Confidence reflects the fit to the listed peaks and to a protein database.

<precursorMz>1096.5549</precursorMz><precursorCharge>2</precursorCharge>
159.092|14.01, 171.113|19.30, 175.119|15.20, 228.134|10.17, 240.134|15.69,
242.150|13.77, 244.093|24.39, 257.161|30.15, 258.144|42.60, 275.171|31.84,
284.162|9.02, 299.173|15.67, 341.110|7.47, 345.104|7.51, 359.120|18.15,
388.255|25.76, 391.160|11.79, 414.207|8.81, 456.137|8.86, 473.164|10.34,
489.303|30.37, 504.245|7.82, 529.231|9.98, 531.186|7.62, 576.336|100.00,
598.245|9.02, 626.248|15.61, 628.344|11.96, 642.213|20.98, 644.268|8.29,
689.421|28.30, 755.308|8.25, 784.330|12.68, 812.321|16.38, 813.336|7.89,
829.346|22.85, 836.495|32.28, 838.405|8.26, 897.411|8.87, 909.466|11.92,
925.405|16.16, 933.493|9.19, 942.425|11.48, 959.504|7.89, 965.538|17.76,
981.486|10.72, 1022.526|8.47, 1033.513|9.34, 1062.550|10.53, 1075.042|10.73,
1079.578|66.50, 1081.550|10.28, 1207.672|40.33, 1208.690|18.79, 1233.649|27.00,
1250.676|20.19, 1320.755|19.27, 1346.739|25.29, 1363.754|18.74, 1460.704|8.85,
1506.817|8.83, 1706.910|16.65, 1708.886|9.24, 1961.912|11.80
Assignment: AVQDDNWLK(carb)NEFISTIQK (90%)
Mods: carbamylation on K9; Chemical formula: C97H150N26O32; Precursor error: +2.0 ppm; Explained intensity: 67%; Cleavages seen: 13 of 17; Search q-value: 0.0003
Fragment annotation:
159.092|14.01 (W immonium), 171.113|19.30 (b2), 175.119|15.20 (unassigned), 228.134|10.17 (internal VQ), 240.134|15.69 (unassigned),
242.150|13.77 (internal IQ), 244.093|24.39 (internal QD), 257.161|30.15 (y2-H2O), 258.144|42.60 (y2-NH3), 275.171|31.84 (y2),
284.162|9.02 (unassigned), 299.173|15.67 (b3), 341.110|7.47 (unassigned), 345.104|7.51 (internal DDN), 359.120|18.15 (internal QDD),
388.255|25.76 (y3), 391.160|11.79 (internal NEF), 414.207|8.81 (unassigned), 456.137|8.86 (unassigned), 473.164|10.34 (internal QDDN),
489.303|30.37 (y4), 504.245|7.82 (internal NEFI), 529.231|9.98 (b5), 531.186|7.62 (internal DDNW), 576.336|100.00 (y5),
598.245|9.02 (unassigned), 626.248|15.61 (b6-NH3), 628.344|11.96 (unassigned), 642.213|20.98 (unassigned), 644.268|8.29 (unassigned),
689.421|28.30 (y6), 755.308|8.25 (unassigned), 784.330|12.68 (unassigned), 812.321|16.38 (b7-NH3), 813.336|7.89 (unassigned),
829.346|22.85 (b7), 836.495|32.28 (y7), 838.405|8.26 (unassigned), 897.411|8.87 (unassigned), 909.466|11.92 (unassigned),
925.405|16.16 (b8-NH3), 933.493|9.19 (unassigned), 942.425|11.48 (b8), 959.504|7.89 (unassigned), 965.538|17.76 (y8),
981.486|10.72 (unassigned), 1022.526|8.47 (unassigned), 1033.513|9.34 (unassigned), 1062.550|10.53 (y9-NH3), 1075.042|10.73 (unassigned),
1079.578|66.50 (y9), 1081.550|10.28 (unassigned), 1207.672|40.33 (unassigned), 1208.690|18.79 (unassigned), 1233.649|27.00 (y10-NH3),
1250.676|20.19 (y10), 1320.755|19.27 (unassigned), 1346.739|25.29 (y11-NH3), 1363.754|18.74 (y11), 1460.704|8.85 (unassigned),
1506.817|8.83 (unassigned), 1706.910|16.65 (unassigned), 1708.886|9.24 (unassigned), 1961.912|11.80 (unassigned)

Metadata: The sample is from Dreissena polymorpha. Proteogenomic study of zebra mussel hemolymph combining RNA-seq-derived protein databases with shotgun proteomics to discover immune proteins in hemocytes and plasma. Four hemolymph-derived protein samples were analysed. Digestion was done with trypsin. Mass spectrometer used: Q Exactive.